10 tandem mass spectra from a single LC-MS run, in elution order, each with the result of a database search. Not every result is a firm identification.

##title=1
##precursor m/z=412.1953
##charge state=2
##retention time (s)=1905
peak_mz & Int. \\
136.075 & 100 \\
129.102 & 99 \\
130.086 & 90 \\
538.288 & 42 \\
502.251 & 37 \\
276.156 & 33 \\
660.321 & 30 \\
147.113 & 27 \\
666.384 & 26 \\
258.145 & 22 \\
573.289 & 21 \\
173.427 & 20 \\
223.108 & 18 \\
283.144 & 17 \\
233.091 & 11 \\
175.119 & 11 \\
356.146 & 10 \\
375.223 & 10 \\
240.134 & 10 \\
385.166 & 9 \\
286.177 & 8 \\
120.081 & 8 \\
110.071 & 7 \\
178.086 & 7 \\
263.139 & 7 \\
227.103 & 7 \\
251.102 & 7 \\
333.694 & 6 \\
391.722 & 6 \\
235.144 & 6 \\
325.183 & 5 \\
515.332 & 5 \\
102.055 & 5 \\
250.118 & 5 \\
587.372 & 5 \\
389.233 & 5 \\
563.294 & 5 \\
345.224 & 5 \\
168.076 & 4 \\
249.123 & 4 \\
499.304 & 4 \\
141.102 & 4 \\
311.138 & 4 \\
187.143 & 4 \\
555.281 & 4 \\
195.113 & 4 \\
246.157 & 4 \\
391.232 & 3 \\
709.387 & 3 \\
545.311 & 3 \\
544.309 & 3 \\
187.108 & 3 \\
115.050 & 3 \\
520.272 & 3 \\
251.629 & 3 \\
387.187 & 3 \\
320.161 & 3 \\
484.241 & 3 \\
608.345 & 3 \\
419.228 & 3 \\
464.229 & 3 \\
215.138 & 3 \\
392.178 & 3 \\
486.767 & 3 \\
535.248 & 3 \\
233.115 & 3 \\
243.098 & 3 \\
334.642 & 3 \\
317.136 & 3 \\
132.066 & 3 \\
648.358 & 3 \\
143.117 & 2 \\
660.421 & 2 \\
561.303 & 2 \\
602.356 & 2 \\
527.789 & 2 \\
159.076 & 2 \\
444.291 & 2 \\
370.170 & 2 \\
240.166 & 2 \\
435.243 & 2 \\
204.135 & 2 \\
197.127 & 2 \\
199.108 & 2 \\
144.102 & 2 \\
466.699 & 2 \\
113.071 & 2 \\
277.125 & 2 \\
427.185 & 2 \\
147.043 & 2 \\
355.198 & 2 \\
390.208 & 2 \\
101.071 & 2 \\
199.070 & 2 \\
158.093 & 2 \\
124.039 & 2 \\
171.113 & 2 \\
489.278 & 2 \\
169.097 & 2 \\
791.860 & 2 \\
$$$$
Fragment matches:
imm. E: 102.055
y1-H2O: 129.102
y1-NH3: 130.086
imm. Y: 136.075
internal AP-CO: 141.102
y1: 147.113
internal SA: 159.076
internal AP: 169.097
internal PE-CO: 199.108
a2: 223.108
internal PE: 227.103
b2-H2O: 233.091
b2: 251.102
y4^2+: 251.629
y2-H2O: 258.145
y2: 276.156
internal PEE: 356.146
y3-H2O: 387.187
internal APEE: 427.185
y4-H2O: 484.241
y4: 502.251
y5-H2O: 555.281
y5: 573.289
y6: 660.321
Possible peptides:
- YSAPEEK: strong, 85%
Precursor mass error: +0.1 ppm
Bond coverage: 5 of 6
Taxon: [Clostridium] asparagiforme
Stretches of unproven order: P4-E5

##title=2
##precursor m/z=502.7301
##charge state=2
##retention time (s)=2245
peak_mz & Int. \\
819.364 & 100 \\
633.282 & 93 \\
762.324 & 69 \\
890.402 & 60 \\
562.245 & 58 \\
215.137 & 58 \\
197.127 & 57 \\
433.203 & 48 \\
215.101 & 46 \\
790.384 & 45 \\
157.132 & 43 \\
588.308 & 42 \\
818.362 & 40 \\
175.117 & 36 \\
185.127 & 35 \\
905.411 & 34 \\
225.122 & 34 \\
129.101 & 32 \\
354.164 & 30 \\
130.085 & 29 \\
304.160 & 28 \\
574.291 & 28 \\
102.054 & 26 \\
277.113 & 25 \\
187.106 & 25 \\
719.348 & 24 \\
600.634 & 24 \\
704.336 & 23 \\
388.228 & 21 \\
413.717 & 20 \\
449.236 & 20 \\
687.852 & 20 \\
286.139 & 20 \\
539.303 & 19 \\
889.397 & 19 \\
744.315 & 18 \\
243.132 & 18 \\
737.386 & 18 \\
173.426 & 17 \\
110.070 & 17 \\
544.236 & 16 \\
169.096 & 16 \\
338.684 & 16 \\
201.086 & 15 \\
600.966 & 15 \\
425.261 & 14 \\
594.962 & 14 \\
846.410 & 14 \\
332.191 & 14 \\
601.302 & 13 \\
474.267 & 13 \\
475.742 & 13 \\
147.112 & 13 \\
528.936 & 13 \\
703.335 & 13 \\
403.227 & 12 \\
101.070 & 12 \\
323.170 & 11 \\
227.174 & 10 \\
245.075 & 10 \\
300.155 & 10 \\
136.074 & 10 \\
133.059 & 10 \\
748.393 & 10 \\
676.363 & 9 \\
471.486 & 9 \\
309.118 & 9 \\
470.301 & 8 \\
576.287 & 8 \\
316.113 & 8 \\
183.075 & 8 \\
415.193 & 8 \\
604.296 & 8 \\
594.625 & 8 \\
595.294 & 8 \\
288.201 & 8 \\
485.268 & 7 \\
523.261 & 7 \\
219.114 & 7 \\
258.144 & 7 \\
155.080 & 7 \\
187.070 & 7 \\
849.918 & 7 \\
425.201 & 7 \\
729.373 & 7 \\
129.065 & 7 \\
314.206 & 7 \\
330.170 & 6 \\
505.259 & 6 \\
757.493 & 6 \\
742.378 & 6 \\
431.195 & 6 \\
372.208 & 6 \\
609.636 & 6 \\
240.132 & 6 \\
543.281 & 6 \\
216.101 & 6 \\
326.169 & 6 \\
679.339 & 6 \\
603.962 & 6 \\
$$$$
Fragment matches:
a1: 102.054
y1: 175.117
a2: 215.137
b2-H2O: 225.122
b2: 243.132
y2: 304.160
b3-H2O: 354.164
y3-H2O: 415.193
b4-H2O: 425.201
y3: 433.203
y4-H2O: 544.236
y4: 562.245
y5: 633.282
y6-H2O: 744.315
y6: 762.324
Possible peptides:
- ELEAEEER: strong, 95%
Precursor mass error: -0.2 ppm
Bond coverage: 6 of 7
Stretches of unproven order: E1-L2
Probably mixed in: IADEADAAAR, 2+, precursor 501.75. Ions: b2 185.127, b3 300.155, y4 388.228, y6 574.291, y7 703.335, y8 818.362, y9 889.397

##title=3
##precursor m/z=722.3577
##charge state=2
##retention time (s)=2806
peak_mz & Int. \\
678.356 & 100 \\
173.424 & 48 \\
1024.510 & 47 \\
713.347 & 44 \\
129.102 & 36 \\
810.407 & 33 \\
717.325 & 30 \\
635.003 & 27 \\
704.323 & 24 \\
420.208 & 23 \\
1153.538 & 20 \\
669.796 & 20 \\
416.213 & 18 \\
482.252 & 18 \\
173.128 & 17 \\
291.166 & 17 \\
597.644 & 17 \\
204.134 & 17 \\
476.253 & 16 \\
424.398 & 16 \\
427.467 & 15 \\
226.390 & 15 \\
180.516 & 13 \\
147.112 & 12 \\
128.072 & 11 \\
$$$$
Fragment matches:
y1-H2O: 129.102
y1: 147.112
y2: 204.134
y3: 291.166
y4: 420.208
b7-NH3: 678.356
precursor-H2O^2+: 713.347
b8: 810.407
b10: 1024.510
b11: 1153.538
Possible peptides:
- RPAAEGIDVDESGK: strong, 90%
Precursor mass error: +0.5 ppm
Bond coverage: 5 of 13
Taxon: [Clostridium] asparagiforme
Stretches of unproven order: R1-D8, V9-D10

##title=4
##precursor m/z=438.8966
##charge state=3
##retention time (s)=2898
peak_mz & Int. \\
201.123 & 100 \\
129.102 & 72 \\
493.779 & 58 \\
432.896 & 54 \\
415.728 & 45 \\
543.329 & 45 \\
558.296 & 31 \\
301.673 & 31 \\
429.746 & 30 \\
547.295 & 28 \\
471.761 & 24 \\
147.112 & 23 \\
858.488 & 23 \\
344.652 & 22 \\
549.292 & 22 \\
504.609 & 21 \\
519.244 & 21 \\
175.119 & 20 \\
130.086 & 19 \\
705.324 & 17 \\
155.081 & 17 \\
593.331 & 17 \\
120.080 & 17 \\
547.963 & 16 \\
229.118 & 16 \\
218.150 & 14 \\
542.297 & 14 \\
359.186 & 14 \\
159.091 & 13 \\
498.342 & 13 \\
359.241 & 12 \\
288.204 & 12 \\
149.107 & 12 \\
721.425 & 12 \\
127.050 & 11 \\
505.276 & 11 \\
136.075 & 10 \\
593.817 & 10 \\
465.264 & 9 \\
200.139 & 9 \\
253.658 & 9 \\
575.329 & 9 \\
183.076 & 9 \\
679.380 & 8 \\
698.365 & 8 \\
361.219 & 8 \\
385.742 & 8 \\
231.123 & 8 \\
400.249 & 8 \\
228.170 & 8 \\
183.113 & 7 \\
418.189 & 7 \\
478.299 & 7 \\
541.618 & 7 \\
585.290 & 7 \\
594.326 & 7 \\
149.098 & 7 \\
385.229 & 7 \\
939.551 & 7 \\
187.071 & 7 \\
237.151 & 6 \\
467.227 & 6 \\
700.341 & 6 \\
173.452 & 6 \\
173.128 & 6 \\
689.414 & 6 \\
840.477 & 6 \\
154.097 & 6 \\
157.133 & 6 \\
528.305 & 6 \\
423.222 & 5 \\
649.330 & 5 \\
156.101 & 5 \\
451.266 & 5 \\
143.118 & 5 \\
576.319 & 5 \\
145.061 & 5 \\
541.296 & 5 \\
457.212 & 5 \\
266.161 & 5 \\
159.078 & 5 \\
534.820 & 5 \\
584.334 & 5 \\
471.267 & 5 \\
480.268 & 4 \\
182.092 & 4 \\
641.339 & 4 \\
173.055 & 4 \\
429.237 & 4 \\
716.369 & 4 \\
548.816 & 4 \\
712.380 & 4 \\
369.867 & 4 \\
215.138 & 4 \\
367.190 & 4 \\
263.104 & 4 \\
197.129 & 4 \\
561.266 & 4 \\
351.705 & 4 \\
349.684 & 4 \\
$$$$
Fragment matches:
y1: 175.119
b2-H2O: 182.092
b2-NH3: 183.076
y4^2+: 237.151
y5^2+: 301.673
y6^2+: 359.186
y3-NH3: 385.229
y7^2+: 415.728
precursor-H2O^3+: 432.896
y8^2+: 465.264
b5-H2O: 467.227
y9^2+: 493.779
y10-H2O^2+: 549.292
y10^2+: 558.296
y5-H2O: 584.334
y11^2+: 593.817
y6-NH3: 700.341
Possible peptides:
- QAEGVIDEAARR: very strong, 99%
Precursor mass error: -0.6 ppm
Bond coverage: 9 of 11
Stretches of unproven order: A9-R11

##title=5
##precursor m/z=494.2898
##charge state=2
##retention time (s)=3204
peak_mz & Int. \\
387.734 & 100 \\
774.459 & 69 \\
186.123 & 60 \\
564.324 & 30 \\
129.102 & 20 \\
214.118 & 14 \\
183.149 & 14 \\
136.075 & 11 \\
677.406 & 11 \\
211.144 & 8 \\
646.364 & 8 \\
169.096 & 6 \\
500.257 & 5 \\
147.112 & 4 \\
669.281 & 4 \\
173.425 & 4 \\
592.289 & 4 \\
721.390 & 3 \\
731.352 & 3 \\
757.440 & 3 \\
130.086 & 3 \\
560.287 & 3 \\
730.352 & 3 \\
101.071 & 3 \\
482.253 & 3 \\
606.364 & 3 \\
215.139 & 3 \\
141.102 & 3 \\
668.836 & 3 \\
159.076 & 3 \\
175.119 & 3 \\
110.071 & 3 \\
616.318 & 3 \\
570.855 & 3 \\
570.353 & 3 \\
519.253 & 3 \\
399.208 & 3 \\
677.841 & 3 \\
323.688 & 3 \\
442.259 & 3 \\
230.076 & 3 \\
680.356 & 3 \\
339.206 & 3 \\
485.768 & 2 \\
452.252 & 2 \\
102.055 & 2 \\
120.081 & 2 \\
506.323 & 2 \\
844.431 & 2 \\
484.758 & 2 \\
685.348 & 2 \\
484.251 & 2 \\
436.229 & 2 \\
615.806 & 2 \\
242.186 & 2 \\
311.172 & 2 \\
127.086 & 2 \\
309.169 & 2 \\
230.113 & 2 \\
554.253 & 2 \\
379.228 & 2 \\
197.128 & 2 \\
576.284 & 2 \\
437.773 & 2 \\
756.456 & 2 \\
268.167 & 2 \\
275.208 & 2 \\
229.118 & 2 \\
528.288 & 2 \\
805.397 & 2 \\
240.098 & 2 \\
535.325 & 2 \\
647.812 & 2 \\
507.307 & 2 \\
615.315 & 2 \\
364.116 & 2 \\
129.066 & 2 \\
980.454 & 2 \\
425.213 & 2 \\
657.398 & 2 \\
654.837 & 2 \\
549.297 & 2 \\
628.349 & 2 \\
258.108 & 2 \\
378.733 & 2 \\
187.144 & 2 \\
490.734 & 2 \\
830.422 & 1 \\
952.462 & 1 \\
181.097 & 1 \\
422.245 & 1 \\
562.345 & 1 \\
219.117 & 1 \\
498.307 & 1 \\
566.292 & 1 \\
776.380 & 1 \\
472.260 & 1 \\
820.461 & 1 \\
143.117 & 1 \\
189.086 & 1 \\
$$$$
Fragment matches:
imm. F: 120.081
y1-H2O: 129.102
y1-NH3: 130.086
y1: 147.112
internal PL-CO: 183.149
a2: 186.123
internal VP: 197.128
internal PL: 211.144
b2: 214.118
internal PLG: 268.167
b3: 311.172
y6^2+: 339.206
y7^2+: 387.734
y4: 507.307
y5: 564.324
y6: 677.406
y7-NH3: 757.440
y7: 774.459
Possible peptides:
- NVPLGGFRK: strong, 85%
Precursor mass error: -1.1 ppm
Bond coverage: 5 of 8
Taxon: [Clostridium] asparagiforme
Stretches of unproven order: N1-V2, G6-R8

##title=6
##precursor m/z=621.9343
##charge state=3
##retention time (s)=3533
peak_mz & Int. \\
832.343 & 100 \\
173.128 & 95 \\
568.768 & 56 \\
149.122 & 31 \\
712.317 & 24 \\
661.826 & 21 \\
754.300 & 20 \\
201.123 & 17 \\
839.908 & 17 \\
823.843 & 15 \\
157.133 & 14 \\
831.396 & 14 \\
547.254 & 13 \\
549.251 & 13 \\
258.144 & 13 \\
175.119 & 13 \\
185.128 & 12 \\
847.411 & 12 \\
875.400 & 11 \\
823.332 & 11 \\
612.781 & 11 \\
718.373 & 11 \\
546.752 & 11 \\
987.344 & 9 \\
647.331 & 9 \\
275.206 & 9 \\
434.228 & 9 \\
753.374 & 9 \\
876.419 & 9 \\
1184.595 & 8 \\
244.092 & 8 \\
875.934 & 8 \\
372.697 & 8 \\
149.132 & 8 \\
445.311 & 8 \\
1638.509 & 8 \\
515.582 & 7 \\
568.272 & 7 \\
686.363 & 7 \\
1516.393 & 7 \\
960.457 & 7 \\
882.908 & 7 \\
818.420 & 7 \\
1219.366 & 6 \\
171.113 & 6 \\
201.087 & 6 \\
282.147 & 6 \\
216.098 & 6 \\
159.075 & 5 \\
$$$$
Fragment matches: none
Possible peptides: unassigned

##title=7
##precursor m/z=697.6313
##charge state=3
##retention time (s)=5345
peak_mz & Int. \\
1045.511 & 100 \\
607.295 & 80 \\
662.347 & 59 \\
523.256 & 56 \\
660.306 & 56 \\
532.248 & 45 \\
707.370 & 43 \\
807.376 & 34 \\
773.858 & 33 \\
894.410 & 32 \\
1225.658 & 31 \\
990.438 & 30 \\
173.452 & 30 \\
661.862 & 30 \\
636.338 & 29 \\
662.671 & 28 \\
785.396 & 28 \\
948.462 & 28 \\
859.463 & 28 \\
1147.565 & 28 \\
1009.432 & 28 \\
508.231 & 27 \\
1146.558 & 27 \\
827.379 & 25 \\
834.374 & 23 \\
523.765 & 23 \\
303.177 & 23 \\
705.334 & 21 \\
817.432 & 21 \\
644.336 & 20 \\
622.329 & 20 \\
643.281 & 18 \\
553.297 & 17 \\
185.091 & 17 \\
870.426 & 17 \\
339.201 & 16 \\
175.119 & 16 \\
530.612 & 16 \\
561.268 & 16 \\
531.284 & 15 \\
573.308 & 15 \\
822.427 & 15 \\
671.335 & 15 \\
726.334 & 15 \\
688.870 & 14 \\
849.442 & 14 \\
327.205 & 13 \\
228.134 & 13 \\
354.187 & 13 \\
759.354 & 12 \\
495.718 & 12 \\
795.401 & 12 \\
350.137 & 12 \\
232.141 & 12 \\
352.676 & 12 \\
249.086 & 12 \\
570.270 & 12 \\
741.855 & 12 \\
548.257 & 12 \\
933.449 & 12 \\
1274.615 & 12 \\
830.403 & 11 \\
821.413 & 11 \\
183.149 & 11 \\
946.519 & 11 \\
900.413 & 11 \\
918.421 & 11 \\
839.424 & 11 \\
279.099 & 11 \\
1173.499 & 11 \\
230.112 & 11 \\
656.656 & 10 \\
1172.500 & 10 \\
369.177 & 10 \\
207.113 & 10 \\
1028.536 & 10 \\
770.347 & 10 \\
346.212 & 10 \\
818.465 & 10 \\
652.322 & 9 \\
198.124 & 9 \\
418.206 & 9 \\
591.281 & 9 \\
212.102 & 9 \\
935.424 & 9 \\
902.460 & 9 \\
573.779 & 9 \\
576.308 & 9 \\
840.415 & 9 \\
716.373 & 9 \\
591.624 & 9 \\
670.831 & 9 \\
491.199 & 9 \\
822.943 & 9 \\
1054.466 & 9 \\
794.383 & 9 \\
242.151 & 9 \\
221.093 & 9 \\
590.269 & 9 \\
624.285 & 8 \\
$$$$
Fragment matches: none
Possible peptides: unknown

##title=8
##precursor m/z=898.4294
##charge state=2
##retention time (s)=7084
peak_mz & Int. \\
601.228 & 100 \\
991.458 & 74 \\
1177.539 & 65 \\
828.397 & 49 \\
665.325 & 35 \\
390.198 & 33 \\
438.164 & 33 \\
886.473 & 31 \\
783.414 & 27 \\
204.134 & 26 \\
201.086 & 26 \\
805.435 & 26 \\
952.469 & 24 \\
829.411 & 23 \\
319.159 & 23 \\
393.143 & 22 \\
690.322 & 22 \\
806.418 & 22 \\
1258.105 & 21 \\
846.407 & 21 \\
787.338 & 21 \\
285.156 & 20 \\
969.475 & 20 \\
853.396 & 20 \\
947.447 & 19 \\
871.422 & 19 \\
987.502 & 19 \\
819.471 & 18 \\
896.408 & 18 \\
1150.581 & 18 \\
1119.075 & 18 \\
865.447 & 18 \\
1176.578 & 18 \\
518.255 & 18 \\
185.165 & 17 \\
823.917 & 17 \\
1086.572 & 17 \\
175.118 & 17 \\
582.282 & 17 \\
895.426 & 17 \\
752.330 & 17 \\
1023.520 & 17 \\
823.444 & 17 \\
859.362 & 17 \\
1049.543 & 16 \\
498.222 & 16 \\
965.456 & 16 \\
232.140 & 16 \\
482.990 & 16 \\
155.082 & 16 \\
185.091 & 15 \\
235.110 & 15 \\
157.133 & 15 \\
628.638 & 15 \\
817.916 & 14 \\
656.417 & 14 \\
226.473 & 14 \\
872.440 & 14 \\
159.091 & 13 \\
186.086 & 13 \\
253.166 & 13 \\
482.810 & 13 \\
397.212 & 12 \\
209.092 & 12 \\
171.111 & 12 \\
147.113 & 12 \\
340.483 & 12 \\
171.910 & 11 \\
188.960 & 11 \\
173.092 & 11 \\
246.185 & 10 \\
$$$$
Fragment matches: none
Possible peptides: no reliable match

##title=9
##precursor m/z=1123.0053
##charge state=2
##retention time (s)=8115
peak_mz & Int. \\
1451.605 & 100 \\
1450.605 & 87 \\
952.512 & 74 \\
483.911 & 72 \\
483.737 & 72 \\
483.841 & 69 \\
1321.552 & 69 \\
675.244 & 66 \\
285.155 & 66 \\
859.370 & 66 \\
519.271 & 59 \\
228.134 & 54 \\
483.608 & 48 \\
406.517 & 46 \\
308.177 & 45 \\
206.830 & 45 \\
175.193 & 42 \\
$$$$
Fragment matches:
b2: 228.134
b3: 285.155
y5: 519.271
y11: 1321.552
y12: 1450.605
y12 isotope: 1451.605
Possible peptides:
- INGFTYVETEMDYYSGEVK: strong, 90%
Precursor mass error: +1.2 ppm
Bond coverage: 5 of 18
Taxon: Enterocloster citroniae
Stretches of unproven order: I1-N2, F4-V7, T9-Y14, S15-K19

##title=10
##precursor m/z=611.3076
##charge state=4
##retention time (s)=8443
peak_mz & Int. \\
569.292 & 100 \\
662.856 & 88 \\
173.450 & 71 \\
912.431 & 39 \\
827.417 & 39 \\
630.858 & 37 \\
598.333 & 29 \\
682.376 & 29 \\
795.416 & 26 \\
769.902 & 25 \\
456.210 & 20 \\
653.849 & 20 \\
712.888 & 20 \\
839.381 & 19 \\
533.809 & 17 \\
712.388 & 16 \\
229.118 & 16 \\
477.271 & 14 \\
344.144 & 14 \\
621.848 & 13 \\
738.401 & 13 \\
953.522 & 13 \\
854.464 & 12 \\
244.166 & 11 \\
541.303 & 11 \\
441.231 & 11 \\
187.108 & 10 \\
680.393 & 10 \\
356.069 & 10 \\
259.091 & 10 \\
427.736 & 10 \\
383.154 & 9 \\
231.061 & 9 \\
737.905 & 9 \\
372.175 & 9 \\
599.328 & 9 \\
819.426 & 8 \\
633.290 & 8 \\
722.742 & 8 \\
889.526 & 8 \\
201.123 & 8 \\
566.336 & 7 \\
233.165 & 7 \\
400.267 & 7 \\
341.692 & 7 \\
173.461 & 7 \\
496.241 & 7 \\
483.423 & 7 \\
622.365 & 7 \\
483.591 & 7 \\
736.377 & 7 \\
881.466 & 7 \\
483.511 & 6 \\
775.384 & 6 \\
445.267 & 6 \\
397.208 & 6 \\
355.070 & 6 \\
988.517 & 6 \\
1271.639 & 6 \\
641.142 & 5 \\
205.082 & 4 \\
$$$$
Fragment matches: none
Possible peptides: unidentified

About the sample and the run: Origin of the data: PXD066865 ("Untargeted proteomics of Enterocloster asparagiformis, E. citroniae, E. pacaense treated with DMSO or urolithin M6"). Sample details: material: cell lysate; treatment: vehicle (DMSO); time: 4 h. The sample was digested using trypsin. Acquired on Orbitrap Fusion.